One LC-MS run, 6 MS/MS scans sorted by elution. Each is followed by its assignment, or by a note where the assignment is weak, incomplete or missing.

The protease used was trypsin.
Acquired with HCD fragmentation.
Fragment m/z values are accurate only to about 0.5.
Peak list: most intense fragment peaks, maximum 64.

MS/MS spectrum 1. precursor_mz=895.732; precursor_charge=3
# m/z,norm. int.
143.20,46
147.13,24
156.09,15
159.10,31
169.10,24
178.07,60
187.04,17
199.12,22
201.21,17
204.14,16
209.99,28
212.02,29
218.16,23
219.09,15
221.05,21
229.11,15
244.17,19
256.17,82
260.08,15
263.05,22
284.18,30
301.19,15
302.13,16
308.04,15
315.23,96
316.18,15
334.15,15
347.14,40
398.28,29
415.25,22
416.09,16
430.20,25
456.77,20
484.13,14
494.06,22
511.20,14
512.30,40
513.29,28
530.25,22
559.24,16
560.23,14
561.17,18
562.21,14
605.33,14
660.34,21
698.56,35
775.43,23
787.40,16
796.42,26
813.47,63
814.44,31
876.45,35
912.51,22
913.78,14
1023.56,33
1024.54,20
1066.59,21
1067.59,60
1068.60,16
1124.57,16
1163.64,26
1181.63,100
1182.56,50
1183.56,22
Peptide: [Carbamidomethyl]-LLNNWDVC[Carbamidomethyl]ADM[Oxidation]VGTFTDTEDPAK (0.75)
Assigned peaks:
mz,ion
143.20,a(1)
147.13,y(1)
159.10,W immonium
201.21,y(2)-NH3
218.16,y(2)
256.17,a(2)
284.18,b(2)
315.23,y(3)
398.28,b(3)
430.20,y(4)
512.30,b(4)
559.24,y(5)
660.34,y(6)
775.43,y(7)
796.42,b(6)-NH3
813.47,b(6)
814.44,b(6)+i
876.45,y(8)
912.51,b(7)
1023.56,y(9)
1024.54,y(9)+i
1124.57,y(10)
1181.63,y(11)
1182.56,y(11)+i

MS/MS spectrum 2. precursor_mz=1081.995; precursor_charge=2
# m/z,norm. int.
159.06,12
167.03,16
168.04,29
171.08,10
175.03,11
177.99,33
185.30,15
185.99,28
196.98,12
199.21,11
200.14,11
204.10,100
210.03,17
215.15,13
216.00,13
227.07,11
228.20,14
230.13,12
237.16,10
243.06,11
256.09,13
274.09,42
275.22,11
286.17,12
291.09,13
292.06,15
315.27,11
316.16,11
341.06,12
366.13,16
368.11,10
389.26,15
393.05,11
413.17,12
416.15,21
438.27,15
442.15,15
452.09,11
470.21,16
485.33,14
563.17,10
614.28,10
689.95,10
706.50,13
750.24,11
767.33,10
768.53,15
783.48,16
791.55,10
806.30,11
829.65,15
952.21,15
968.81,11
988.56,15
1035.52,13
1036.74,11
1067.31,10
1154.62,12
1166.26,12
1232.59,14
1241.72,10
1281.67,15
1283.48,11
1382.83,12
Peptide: [Carbamyl]-C[Carbamidomethyl]SFC[Carbamidomethyl]NAVVMSHGTLYFVK (0.30)
Assigned peaks:
mz,ion
204.10,b(1)
228.20,y(2)-H2O
274.09,b(2)-NH3
291.09,b(2)
438.27,b(3)
783.48,y(14)(2+) or b(6)
1281.67,y(11)

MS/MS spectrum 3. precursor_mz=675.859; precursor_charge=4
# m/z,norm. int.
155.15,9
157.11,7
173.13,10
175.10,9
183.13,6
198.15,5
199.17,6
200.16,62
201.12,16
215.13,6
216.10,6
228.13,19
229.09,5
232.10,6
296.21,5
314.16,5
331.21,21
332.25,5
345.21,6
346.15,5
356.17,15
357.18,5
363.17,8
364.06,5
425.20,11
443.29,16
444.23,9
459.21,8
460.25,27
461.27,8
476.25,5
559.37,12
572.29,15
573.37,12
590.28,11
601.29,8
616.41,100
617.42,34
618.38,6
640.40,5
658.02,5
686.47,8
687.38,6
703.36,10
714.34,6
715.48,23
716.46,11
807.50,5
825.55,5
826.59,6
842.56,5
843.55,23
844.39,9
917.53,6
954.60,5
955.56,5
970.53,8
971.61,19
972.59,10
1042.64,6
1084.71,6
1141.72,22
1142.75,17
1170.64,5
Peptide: [Carbamidomethyl]-GIQSFLLSIYNEHGIQQVGVEVGR (0.75)
Assigned peaks:
mz,ion
157.11,y(1)-H2O
175.10,y(1)
200.16,a(2)
215.13,y(2)-NH3
228.13,b(2)
232.10,y(2)
314.16,y(3)-NH3
331.21,y(3)
356.17,b(3)
357.18,b(3)+i
425.20,b(4)-H2O
443.29,b(4)
460.25,y(4)
461.27,y(4)+i
559.37,y(5)
572.29,b(5)-H2O
590.28,b(5)
616.41,y(6)
617.42,y(6)+i
686.47,b(6)-NH3
703.36,b(6)
715.48,y(7)
716.46,y(7)+i
825.55,y(8)-H2O
826.59,y(8)-NH3
843.55,y(8)
844.39,y(8)+i
954.60,y(9)-NH3
971.61,y(9)
972.59,y(9)+i
1084.71,y(10)
1141.72,y(11)
1142.75,y(11)+i

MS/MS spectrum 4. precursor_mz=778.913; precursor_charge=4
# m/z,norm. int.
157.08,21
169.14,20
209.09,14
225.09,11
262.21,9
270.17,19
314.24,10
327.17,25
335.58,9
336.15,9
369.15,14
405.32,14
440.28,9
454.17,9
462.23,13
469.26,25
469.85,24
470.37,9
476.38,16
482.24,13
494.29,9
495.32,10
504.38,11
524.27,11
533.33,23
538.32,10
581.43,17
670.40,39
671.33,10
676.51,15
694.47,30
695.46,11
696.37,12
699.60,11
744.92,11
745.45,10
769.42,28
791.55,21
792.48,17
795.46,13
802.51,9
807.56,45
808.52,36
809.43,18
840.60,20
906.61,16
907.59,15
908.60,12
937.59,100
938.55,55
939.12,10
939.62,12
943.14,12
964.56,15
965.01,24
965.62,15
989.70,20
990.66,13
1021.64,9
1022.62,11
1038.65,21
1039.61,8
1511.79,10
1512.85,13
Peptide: [Carbamyl]-LLSHSLLVTLAC[Carbamidomethyl]HLPNDFTPAVHASLDK (0.85)
Theoretical neutral mass: 3111.6175 Da | Residues whose order the peaks leave open: S3-H4, L10-H13, P15-D17, S25-L26, D27-K28
Assigned peaks:
mz,ion
157.08,b(1)
262.21,y(2)
270.17,b(2)
462.23,y(4)
476.38,b(4)-H2O
494.29,b(4)
504.38,b(9)(2+)
533.33,y(5)
581.43,b(5)
670.40,y(6)
671.33,y(6)+i
676.51,b(12)(2+) or b(6)-H2O
694.47,b(6)
695.46,b(6)+i
744.92,b(13)(2+)
769.42,y(7)
807.56,b(7)
840.60,y(8)
906.61,b(8)
937.59,y(9)
938.55,y(9)+i
964.56,b(17)(2+)
989.70,b(9)-H2O or b(27)(3+)
1021.64,y(10)-NH3
1038.65,y(10)
1039.61,y(10)+i
1511.79,y(14)

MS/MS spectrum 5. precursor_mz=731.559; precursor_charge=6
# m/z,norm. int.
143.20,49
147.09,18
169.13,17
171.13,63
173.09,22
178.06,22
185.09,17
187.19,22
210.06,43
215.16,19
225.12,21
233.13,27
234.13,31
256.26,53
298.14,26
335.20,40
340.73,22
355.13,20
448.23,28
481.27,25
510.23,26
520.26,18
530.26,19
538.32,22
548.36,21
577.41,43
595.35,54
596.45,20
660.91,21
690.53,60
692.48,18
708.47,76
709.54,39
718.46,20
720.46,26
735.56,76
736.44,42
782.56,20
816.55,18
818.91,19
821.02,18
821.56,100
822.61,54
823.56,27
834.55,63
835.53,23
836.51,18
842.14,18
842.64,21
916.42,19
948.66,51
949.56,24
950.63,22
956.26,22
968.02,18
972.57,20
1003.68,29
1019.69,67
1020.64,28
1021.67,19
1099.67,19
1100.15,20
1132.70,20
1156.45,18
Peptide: [Carbamidomethyl]-LLSHSLLVTLAC[Carbamidomethyl]HHPSDFTPAVHASLDKFLANVSTVLTSK (0.40)
Assigned peaks:
mz,ion
143.20,a(1)
147.09,y(1)
171.13,b(1)
234.13,y(2)
256.26,a(2)
298.14,b(5)(2+)
335.20,y(3)
448.23,y(4)
577.41,b(5)-H2O
595.35,b(5)
596.45,b(5)+i
708.47,b(6)
709.54,b(6)+i
718.46,y(7)-NH3
735.56,y(7)
736.44,y(7)+i
816.55,y(8)-H2O or y(23)(3+)
821.56,b(7)
822.61,b(7)+i
834.55,y(8)
835.53,y(8)+i
948.66,y(9)
949.56,y(9)+i
1003.68,b(9)-H2O
1019.69,y(10)
1020.64,y(10)+i
1099.67,y(21)(2+)
1132.70,y(11)

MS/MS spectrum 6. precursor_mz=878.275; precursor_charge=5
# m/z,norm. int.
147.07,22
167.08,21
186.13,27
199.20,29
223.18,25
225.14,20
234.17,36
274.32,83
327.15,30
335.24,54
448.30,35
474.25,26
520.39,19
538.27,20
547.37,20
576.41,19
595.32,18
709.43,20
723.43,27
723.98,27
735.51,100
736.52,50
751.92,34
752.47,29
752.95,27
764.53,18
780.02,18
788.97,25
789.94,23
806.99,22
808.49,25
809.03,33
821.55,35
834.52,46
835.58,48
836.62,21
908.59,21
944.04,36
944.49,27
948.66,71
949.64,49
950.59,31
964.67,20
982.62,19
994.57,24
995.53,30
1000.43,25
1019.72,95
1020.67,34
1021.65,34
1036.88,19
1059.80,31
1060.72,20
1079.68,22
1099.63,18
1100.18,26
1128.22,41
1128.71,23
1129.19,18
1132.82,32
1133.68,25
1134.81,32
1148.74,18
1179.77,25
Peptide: LLSHSLLVTLAC[Carbamidomethyl]HLPNDFTPAVH[Carbamidomethyl]ASLDKFLANVSTVLTSK (0.40); else LLSHSLLVTLAC[Carbamidomethyl]HLPNDFTPAVHASLD[Carbamidomethyl]KFLANVSTVLTSK (0.10); else LLSHSLLVTLAC[Carbamidomethyl]HLPNDFTPAVHASLDK[Carbamidomethyl]FLANVSTVLTSK (0.05)
Localization is not certain.
Assigned peaks (first sequence):
mz,ion
147.07,y(1)
199.20,a(2)
234.17,y(2)
274.32,y(5)(2+)
335.24,y(3)
448.30,y(4)
520.39,b(5)-H2O
538.27,b(5)
547.37,y(5)
723.43,b(13)(2+)
735.51,y(7)
736.52,y(7)+i
764.53,b(7)
780.02,b(14)(2+)
834.52,y(8)
835.58,y(23)(3+) or a(8)
944.04,y(26)(3+)
948.66,y(9)
949.64,y(9)+i
964.67,b(9)
994.57,y(18)(2+) or b(27)(3+)
1019.72,y(10)
1020.67,y(10)+i
1079.68,y(20)(2+)
1128.22,y(21)(2+)
1132.82,y(11)
1133.68,y(11)+i
1148.74,b(11)